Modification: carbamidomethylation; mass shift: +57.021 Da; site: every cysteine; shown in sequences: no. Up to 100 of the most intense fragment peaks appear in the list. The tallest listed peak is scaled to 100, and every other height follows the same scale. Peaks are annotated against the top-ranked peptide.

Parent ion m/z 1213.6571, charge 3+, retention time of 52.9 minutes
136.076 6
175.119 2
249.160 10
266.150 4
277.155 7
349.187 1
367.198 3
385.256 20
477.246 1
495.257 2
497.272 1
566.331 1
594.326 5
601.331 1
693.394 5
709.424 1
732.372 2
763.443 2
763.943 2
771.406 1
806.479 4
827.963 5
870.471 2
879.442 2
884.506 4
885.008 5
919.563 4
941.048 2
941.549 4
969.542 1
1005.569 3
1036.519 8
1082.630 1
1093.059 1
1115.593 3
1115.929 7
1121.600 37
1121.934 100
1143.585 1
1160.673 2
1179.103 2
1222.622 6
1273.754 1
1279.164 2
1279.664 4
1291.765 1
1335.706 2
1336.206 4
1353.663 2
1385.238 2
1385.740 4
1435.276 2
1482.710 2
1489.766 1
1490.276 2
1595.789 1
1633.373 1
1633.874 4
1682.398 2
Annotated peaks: 175.119 = y1 +R, 385.256 = y3 +PI, 601.331 = y5 +TD, 732.372 = y6 +M, 879.442 = y7 +F, 1222.622 = y10 +TNK, 1353.663 = y11 +M, 1482.710 = y12 +E, 1595.789 = y13 +L, 1036.519 = y17²⁺, 1093.059 = y18²⁺ +L, 1143.585 = y19²⁺ +T, 1179.103 = y20²⁺ +A, 1279.164 = y22²⁺ +IS, 1335.706 = y23²⁺ +L, 1385.238 = y24²⁺ +V, 1633.373 = y29²⁺, 1121.600 = y30³⁺ +P, 277.155 = b2 +YL, 771.406 = b7, 870.471 = b8 +V, 969.542 = b9 +V, 1082.630 = b10 +L, 249.160 = a2, 941.549 = a9, 266.150 = int. PPA, 367.198 = int. PPAT, 477.246 = int. LPHE, 495.257 = int. PPATQ, 497.272 = int. PATQV, 594.326 = int. PPATQV, 136.076 = Y immonium, 1121.934 = y30³⁺+i, 1279.664 = y22²⁺+i, 1336.206 = y23²⁺+i, 1385.740 = y24²⁺+i, 1633.874 = y29²⁺+i
Putative peptide: YLPPATQVVLISATLPHEILEMTNKFMTDPIR
Confidence: 99%
Mods: none
Chemical formula: C166H268N40O47S2
Intensity explained: 81%
Organism: Homo sapiens
Measured neutral mass: 3637.949 Da

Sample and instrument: Taxon: Homo sapiens. Recorded for this sample: clinical group: histologically normal; time: fetal; material: ovary; extract: basic reversed-phase peptide fractionation; method: basic reversed-phase fractionation, LTQ Orbitrap Velos; fraction: 04. Enzymatic digestion was performed using trypsin. Fragmentation was carried out by HCD.